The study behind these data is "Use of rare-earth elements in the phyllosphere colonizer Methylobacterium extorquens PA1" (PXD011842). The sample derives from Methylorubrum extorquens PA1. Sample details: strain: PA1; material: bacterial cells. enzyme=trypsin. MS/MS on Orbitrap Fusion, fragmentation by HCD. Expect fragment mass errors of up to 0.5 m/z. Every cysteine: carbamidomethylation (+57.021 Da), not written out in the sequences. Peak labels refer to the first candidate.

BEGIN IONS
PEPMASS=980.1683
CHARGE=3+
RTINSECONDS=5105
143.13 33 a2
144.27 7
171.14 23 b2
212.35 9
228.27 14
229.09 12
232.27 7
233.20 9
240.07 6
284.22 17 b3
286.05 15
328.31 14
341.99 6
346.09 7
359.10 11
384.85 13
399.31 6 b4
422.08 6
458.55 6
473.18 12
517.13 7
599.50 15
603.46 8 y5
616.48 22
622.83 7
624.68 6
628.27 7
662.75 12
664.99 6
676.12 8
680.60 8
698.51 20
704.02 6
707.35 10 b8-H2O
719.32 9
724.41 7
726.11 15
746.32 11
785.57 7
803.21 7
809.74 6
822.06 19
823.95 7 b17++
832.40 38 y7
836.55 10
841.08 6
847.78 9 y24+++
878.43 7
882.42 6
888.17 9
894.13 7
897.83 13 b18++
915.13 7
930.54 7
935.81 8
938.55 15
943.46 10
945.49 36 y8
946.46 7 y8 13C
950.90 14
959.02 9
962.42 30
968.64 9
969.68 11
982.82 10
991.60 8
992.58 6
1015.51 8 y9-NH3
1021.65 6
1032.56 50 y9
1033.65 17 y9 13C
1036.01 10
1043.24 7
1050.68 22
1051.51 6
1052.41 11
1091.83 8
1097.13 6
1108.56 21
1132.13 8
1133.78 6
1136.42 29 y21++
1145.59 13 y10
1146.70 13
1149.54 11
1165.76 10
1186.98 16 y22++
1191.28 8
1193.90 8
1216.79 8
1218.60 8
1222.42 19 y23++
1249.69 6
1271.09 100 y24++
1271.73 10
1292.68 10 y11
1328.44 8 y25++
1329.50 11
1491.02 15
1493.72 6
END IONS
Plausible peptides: {"GIIDPATGRPIGANDPTFLSINDELADR": 0.99}
Modified residues: none
Molecular formula: C127H204N36O44
Theoretical neutral mass: 2937.4832 Da
Precursor mass error: -0.0 ppm
Matched intensity: 38%
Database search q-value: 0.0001
Protein: NADH-quinone oxidoreductase subunit B (nuoB, A9W1N2)
Residues: 19-46
Protein's organism: Methylorubrum extorquens